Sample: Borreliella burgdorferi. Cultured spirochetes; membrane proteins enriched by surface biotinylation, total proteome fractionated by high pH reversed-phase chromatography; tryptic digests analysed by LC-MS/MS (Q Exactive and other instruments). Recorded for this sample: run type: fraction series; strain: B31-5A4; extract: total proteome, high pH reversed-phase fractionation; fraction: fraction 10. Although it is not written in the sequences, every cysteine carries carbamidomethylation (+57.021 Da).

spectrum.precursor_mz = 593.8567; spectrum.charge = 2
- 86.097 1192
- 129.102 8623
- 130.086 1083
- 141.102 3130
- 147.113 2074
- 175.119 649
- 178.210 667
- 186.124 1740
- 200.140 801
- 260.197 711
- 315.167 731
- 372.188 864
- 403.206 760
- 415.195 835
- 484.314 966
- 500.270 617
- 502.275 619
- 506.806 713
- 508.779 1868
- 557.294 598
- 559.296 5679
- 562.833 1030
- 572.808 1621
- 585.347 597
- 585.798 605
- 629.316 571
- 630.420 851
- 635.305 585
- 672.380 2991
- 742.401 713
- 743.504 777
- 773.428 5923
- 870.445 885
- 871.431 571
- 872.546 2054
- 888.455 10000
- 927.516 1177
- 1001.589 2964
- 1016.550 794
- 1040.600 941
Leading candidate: unassigned